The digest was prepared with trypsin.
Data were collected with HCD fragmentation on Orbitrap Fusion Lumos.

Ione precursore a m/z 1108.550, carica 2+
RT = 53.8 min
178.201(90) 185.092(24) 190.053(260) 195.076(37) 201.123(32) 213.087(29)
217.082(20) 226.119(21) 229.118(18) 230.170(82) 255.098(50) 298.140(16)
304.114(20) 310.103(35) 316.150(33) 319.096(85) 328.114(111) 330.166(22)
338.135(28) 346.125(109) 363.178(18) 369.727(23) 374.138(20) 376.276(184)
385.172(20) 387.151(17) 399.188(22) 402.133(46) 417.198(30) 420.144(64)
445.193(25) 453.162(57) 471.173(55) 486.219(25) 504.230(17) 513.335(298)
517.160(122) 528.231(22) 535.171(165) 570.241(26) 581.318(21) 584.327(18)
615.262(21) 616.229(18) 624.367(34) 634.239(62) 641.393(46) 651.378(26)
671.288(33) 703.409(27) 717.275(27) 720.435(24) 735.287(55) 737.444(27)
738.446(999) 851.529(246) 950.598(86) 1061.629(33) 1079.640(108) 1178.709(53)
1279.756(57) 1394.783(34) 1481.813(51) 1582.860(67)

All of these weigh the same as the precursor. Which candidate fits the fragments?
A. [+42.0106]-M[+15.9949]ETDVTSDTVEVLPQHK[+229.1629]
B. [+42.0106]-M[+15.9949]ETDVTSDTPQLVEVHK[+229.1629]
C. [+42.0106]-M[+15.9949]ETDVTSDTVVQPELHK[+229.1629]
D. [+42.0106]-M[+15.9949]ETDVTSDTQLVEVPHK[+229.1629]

A fits best. Series b and y, matched ions: 18 for A, 13 for B, 14 for C and 13 for D.

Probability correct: 99%
Explained peaks:
190.053 → b1
201.123 → int. VT
217.082 → int. TD
226.119 → int. PQ
229.118 → int. VE
230.170 → tag ion
255.098 → b2-CH4SO
298.140 → int. TDV-H2O
304.114 → int. TSD
316.150 → int. TDV
319.096 → b2
328.114 → int. ETD-H2O
330.166 → int. TVE
346.125 → int. ETD
363.178 → int. PQH
376.276 → y1
402.133 → b3-H2O
417.198 → int. TDVT
420.144 → b3
445.193 → int. ETDV
471.173 → b4-CH4SO
513.335 → y2
517.160 → b4-H2O
535.171 → b4
570.241 → b5-CH4SO
616.229 → b5-H2O
624.367 → y3-NH3
634.239 → b5
641.393 → y3
671.288 → b6-CH4SO
717.275 → b6-H2O
720.435 → y4-H2O
735.287 → b6
738.446 → y4
851.529 → y5
950.598 → y6
1061.629 → y7-H2O
1079.640 → y7
1178.709 → y8
1279.756 → y9
1394.783 → y10
1481.813 → y11
1582.860 → y12